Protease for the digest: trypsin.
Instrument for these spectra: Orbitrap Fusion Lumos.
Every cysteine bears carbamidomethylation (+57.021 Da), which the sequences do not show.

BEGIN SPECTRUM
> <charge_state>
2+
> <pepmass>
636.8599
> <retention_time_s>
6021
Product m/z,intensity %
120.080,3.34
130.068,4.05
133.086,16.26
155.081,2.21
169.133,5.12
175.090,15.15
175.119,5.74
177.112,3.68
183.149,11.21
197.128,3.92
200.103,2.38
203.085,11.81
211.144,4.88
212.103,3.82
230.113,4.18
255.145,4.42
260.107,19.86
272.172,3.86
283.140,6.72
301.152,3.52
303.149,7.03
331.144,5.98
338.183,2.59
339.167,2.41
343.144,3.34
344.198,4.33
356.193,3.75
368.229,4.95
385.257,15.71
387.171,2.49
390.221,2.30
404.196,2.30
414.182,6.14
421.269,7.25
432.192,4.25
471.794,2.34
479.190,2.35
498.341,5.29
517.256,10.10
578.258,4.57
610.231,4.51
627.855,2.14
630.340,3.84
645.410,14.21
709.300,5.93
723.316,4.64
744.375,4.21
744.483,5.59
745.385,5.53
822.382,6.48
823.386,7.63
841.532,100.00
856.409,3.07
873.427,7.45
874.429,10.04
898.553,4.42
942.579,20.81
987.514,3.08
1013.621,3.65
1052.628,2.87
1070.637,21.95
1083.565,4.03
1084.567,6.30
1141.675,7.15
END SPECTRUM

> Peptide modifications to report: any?
Negative.

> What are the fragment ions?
{"175.119": "y1 +R", "385.257": "y3 +PL", "498.341": "y4 +I", "645.410": "y5 +F", "744.483": "y6 +V", "841.532": "y7 +P", "421.269": "y7^2", "942.579": "y8 +T", "471.794": "y8^2", "1013.621": "y9 +A", "1070.637": "y10 +G", "1141.675": "y11 +A", "203.085": "b2 +MA", "260.107": "b3 +G", "331.144": "b4 +A", "432.192": "b5 +T", "368.229": "y3-NH3", "1052.628": "y10-H2O", "414.182": "b5-H2O", "175.090": "a2", "303.149": "a4", "404.196": "a5", "627.855": "p-H2O^2", "169.133": "int. PV-CO", "183.149": "int. IP-CO", "197.128": "int. PV", "200.103": "int. AGA", "211.144": "int. IP", "212.103": "int. GAT-H2O", "230.113": "int. GAT", "301.152": "int. AGAT", "344.198": "int. PVF", "120.080": "imm F"}

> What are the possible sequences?
MAGATPVFIPLR, confident, 99%

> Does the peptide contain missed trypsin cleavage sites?
Missed sites: 0.

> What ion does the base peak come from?
m/z 841.532 is y7: the last 7 residues (PVFIPLR), charge 1+.

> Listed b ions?
b2, b3, b4 and b5.

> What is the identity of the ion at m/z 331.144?
The peak at m/z 331.144 comes from b4, that is, the first 4 residues (MAGA), charge 1+.